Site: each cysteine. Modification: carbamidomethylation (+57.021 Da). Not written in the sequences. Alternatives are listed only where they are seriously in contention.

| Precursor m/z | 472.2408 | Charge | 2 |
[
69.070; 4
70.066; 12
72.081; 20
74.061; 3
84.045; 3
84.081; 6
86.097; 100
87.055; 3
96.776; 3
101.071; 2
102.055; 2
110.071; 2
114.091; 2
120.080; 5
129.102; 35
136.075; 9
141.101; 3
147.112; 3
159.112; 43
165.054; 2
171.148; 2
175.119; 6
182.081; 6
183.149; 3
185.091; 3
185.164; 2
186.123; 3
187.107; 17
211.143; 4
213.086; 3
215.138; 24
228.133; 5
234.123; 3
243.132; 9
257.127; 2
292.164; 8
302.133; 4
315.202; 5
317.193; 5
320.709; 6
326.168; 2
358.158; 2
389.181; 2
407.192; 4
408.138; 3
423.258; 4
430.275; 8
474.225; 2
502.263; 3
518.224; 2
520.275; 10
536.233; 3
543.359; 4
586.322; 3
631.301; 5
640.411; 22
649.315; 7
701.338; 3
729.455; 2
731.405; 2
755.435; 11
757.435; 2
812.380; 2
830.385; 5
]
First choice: IEDYKIY (0.85); or something else (0.15)
Modified residues: none | Backbone bonds with an ion: 6 of 6 | Precursor neutral mass: 942.467 Da | Specificity: one end was not made by the enzyme | Residues the ladder does not order: none
Peaks accounted for:
ion	m/z
imm. L/I	86.097
a2+	215.138
internal DYKI	520.275
b2+	243.132
imm. Y	136.075
b5+	649.315
imm. K-NH3	84.081
y1+	182.081
y6+	830.385
b5-H2O+	631.301
internal DYK	407.192
y3+	423.258
y5+	701.338
internal EDYK	536.233
y4+	586.322
imm. E-H2O	84.045
internal EDY	408.138
imm. E	102.055
b3+	358.158
y6-H2O+	812.380

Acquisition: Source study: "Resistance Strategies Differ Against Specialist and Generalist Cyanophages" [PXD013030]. Recorded for this sample: organism: Synechococcus; treatment: cyanophage infection. The proteins had been digested by trypsin. Fragmentation: HCD; instrument: Q Exactive.